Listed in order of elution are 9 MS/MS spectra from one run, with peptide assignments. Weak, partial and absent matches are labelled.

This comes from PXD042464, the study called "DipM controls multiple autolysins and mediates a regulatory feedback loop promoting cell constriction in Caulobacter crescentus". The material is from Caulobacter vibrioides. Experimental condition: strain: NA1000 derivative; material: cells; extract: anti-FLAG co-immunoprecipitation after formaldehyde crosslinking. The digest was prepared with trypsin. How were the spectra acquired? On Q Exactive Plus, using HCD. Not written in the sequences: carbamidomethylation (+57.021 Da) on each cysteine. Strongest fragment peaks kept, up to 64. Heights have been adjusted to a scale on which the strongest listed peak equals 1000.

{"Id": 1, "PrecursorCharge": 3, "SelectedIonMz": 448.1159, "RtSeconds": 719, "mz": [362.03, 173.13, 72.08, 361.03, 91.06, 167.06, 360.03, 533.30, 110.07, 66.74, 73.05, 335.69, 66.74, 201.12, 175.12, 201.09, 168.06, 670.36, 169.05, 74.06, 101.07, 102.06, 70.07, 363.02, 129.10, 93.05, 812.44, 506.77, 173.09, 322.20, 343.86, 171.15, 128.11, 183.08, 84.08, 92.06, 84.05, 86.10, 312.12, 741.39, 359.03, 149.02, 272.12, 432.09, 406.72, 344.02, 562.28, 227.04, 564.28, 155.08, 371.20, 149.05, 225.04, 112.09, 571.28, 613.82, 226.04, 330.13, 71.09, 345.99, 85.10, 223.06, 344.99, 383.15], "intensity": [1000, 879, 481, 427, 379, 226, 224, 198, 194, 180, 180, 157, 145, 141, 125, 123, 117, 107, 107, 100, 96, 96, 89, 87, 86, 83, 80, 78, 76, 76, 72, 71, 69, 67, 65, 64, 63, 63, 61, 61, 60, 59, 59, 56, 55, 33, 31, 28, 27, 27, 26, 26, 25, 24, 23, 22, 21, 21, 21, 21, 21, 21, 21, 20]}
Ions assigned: nothing assigned
Plausible peptides: not identified

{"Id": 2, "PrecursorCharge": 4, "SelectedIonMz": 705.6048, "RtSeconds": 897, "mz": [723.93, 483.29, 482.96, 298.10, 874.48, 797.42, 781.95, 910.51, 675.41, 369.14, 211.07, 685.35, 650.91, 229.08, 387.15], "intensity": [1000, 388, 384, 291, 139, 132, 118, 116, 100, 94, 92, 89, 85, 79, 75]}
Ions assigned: nothing assigned
Plausible peptides: no confident match

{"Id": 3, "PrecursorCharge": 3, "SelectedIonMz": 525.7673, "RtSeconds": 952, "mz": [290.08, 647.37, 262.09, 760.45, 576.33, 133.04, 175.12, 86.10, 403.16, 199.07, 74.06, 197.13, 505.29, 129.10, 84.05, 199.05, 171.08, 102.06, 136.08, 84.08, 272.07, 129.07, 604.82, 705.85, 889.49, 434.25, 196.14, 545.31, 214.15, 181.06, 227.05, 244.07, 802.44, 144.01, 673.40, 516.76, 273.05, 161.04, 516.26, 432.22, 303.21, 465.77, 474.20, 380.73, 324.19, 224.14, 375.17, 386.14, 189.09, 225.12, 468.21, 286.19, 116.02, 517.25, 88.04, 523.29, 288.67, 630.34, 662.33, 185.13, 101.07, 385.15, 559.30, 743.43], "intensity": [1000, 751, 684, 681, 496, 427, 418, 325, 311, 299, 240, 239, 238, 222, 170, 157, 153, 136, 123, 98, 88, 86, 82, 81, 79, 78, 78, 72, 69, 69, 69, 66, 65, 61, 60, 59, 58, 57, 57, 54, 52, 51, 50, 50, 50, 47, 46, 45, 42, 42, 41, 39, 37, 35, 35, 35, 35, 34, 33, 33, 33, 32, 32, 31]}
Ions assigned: nothing assigned
Plausible peptides: no peptide assigned
Part of the spectrum fits: CELAAAMKR, charge 2, m/z 525.26; its peaks: y1+ = 175.12; b2+ = 290.08; y2+ = 303.21; b3+ = 403.16; y3+ = 434.25; b4+ = 474.20; y4+ = 505.29; y5+ = 576.33; y6+ = 647.37; y7+ = 760.45; y8+ = 889.49

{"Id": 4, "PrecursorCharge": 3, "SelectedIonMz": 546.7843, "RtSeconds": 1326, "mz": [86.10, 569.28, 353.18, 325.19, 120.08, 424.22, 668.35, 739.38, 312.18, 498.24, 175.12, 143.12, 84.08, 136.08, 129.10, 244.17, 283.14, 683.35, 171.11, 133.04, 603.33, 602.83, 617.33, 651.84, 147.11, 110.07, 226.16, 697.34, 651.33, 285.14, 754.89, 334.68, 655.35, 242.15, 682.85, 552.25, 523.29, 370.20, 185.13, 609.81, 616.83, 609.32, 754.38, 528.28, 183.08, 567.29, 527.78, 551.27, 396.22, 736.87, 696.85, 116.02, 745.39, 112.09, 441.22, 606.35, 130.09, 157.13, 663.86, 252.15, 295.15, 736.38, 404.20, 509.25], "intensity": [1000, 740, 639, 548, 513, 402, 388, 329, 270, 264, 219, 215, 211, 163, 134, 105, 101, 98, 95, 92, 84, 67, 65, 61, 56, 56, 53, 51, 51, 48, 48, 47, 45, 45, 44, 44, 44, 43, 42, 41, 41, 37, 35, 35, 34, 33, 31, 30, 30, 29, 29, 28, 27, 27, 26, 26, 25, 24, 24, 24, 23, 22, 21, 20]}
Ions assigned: nothing assigned
Plausible peptides: none found

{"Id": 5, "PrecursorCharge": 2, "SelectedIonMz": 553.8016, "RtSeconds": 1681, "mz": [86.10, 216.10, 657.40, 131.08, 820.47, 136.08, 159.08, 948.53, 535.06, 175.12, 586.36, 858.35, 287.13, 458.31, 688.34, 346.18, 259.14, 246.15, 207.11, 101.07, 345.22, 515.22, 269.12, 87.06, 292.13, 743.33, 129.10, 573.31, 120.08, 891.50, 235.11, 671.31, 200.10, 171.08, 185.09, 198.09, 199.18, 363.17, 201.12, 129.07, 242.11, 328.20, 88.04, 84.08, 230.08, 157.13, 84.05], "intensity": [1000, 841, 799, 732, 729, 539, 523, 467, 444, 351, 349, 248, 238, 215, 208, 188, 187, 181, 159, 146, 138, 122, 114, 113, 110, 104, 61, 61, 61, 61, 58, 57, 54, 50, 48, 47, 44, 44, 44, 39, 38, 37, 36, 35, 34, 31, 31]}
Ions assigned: nothing assigned
Plausible peptides: unidentified

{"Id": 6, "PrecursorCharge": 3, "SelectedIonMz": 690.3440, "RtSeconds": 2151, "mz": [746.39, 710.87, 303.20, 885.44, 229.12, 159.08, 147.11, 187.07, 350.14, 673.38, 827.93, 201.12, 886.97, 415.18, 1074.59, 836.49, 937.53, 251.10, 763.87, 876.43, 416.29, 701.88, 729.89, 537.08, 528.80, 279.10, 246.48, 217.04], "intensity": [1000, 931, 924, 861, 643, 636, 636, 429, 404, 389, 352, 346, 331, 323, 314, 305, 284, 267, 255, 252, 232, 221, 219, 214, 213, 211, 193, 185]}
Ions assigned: nothing assigned
Plausible peptides: not identified

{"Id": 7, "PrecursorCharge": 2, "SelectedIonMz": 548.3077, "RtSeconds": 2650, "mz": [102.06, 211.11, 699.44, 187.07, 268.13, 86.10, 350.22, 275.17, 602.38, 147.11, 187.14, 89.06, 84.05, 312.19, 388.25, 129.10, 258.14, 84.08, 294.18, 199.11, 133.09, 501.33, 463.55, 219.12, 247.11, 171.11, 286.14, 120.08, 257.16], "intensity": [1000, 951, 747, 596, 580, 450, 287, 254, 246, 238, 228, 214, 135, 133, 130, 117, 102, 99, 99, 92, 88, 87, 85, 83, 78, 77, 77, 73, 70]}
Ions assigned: y1+ +K = 147.11; y2+ +F = 294.18; b2+ +DA = 187.07; y1-H2O+ = 129.10; immonium E-H2O = 84.05; immonium K-NH3 = 84.08; immonium L/I = 86.10; immonium E = 102.06; immonium F = 120.08
Plausible peptides:
* DALLFEIFK (0.50)

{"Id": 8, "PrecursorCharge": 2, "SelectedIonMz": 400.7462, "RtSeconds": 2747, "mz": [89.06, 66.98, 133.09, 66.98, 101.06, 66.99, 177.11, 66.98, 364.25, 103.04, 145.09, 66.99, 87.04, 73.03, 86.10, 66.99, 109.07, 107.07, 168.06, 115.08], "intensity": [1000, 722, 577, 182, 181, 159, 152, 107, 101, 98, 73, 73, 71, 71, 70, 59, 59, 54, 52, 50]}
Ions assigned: nothing assigned
Plausible peptides: no peptide assigned

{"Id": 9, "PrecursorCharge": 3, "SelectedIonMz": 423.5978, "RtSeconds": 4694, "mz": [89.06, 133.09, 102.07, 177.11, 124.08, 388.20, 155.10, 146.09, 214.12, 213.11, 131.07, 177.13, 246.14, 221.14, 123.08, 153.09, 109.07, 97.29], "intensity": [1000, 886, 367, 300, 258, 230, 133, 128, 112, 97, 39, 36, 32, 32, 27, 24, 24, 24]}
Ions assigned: nothing assigned
Plausible peptides: no peptide assigned